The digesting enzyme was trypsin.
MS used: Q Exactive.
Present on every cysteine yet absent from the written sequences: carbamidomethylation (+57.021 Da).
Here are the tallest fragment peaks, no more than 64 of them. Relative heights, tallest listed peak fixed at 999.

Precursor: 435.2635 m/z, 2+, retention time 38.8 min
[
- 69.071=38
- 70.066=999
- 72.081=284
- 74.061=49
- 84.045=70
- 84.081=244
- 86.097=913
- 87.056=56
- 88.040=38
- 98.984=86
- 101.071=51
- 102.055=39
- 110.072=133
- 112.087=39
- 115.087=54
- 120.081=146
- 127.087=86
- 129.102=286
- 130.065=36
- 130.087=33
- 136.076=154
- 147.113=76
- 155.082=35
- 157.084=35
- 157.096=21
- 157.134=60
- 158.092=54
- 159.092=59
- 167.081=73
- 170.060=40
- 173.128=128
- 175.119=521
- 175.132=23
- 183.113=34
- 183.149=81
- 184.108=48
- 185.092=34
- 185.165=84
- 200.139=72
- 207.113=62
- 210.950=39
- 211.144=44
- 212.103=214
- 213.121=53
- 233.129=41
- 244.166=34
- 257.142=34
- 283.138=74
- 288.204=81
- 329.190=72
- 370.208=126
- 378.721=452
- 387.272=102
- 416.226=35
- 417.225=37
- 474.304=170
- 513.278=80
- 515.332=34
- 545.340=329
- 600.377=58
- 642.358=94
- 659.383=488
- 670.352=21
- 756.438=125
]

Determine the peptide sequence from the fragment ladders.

The precursor ion (m/z 435.2635, charge 2+) has a neutral mass of 868.512 Da.

y ions in order from the C-terminus, measured from water plus a proton (19.018):
y1 175.119: +156.101 = R
y2 288.204: +113.085 = L/I
y3 387.272: +99.068 = V
y4 474.304: +87.032 = S
y5 545.340: +71.036 = A
y6 659.383: +114.043 = N
y7 756.438: +97.055 = P
Going from the last y ion to the whole peptide (MH+): 113.08 = L/I

We match the spectrum to IPNASVLR, calculated mass 868.513 Da. Caveat: nothing in these steps tells L from I.

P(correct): 99%
Identified fragments:
m/z 70.07: imm(P)
m/z 86.10: imm(L/I)
m/z 175.12: y1
m/z 659.38: y6
m/z 378.72: y7 2+
m/z 545.34: y5
m/z 72.08: imm(V)
m/z 212.10: int PN
m/z 474.30: y4
m/z 370.21: y7-NH3 2+
m/z 756.44: y7
m/z 387.27: y3
m/z 642.36: y6-NH3
m/z 288.20: y2
m/z 183.15: a2
m/z 283.14: int PNA
m/z 87.06: imm(N)
m/z 158.09: y1-NH3
m/z 184.11: int PN-CO
m/z 211.14: b2
m/z 112.09: imm(R-NH3)